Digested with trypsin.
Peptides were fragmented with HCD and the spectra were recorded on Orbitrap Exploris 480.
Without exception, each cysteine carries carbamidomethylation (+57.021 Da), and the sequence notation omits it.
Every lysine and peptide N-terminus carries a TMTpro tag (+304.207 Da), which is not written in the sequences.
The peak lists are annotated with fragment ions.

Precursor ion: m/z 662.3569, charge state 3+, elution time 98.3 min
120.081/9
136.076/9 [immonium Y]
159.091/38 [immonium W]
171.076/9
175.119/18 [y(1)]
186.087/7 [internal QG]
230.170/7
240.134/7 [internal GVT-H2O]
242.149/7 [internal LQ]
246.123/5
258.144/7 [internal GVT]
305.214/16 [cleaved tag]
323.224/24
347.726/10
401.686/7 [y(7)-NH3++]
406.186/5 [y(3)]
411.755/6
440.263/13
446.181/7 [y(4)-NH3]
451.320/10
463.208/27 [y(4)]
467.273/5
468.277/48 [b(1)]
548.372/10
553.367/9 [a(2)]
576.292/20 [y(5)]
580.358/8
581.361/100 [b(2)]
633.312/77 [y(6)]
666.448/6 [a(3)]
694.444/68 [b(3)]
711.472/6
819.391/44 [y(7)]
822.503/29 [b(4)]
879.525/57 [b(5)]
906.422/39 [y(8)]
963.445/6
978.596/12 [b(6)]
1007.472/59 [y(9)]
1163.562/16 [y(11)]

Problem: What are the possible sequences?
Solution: YILQGVTSWGLGCAR - 0.99

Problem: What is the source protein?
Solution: Plasminogen (PLG, P00747), residues 772 to 786; number of other genes with the same peptide: 1.

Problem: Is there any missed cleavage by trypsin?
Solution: No missed cleavages.